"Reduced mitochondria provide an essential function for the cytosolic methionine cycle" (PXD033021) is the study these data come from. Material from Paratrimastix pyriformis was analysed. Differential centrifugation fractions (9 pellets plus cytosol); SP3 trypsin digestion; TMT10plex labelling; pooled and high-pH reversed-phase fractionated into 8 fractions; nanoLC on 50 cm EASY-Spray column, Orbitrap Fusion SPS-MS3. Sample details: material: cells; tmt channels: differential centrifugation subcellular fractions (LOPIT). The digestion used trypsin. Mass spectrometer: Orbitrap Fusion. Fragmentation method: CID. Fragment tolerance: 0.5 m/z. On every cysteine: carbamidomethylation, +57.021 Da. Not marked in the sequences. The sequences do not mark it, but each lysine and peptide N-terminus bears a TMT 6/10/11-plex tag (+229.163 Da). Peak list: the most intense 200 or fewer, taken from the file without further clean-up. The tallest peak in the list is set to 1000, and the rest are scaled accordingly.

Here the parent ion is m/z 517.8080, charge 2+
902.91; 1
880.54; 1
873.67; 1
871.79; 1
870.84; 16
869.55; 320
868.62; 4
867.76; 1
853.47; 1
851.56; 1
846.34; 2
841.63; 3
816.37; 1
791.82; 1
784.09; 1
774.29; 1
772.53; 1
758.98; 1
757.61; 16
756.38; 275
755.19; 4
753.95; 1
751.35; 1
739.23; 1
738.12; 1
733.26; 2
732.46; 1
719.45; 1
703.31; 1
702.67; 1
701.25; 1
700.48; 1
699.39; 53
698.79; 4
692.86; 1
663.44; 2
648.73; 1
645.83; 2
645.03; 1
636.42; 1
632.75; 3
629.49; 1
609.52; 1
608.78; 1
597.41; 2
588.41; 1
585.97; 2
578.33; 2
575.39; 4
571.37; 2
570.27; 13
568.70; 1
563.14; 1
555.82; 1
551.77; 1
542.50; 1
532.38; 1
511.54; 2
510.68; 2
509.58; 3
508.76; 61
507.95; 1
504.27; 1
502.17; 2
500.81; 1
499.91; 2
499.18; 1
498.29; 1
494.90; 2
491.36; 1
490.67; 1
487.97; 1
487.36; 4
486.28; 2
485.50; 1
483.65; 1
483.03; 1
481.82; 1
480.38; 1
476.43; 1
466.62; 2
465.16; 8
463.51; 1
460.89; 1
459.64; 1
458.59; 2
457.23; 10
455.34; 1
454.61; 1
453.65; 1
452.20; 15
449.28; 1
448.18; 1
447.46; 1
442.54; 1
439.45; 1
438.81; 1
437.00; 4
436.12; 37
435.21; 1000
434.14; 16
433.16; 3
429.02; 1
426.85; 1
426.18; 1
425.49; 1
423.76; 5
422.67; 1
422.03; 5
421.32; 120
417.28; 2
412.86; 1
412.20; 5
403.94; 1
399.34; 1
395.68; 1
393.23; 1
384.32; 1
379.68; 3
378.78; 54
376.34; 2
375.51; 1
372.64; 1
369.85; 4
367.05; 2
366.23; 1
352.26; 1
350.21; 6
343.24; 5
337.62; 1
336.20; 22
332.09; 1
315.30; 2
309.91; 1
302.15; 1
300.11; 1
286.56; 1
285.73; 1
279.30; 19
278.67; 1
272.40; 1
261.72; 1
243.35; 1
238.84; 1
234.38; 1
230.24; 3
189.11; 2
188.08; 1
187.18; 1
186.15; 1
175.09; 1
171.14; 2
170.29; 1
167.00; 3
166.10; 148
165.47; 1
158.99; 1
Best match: INLEGIF (99%)
Modified residues: only the fixed ones
Theoretical neutral mass: 1033.6011 Da
Error: +0.3 ppm
Matched intensity: 37%
Bonds covered: 3 of 6
Taxon: Paratrimastix pyriformis
Specificity: one end was not made by the enzyme
Labelled peaks: 166.10 y1; 336.20 y3; 508.76 precursor-H2O++; 699.39 b4; 700.48 b4 iso1; 756.38 b5; 869.55 b6